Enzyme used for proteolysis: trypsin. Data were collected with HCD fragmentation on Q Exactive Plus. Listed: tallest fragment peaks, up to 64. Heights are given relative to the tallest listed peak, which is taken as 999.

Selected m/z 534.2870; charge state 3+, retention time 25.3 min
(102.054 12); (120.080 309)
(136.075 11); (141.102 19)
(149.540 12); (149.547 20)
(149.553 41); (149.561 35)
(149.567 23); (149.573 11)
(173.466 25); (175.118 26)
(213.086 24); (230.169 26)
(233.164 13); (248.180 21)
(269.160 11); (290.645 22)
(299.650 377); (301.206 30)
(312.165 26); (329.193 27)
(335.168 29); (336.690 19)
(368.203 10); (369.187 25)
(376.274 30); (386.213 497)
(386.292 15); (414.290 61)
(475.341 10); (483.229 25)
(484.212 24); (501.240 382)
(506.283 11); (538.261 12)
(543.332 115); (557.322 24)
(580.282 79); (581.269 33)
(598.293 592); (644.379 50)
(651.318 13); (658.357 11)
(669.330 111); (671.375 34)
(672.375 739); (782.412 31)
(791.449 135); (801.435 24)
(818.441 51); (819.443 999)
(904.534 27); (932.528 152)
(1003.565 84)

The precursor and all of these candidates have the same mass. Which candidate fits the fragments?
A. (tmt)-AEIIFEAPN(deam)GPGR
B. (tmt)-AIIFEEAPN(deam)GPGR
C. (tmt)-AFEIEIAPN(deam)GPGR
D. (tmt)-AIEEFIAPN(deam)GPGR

It is D, (tmt)-AIEEFIAPN(deam)GPGR. Matched b and y ion counts: 12 for A, 12 for B, 13 for C and 16 for D.

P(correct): 0.99
Assigned peaks: {"y1": 175.118, "y3": 329.193, "y4": 386.213, "y5": 501.240, "y6": 598.293, "y6²⁺": 299.650, "y7": 669.330, "y7²⁺": 335.168, "y8": 782.412, "b1": 301.206, "b2": 414.290, "b3": 543.332, "b4": 672.375, "b5": 819.443, "b6": 932.528, "b7": 1003.565, "y3-NH3": 312.165, "y4-H2O": 368.203, "y4-NH3": 369.187, "y5-NH3": 484.212, "y6-NH3": 581.269, "b5-H2O": 801.435, "a2": 386.292, "a4": 644.379, "a5": 791.449, "a6": 904.534, "internal-PN(deam)": 213.086, "immonium E": 102.054, "immonium F": 120.080, "cleaved tag": 230.169}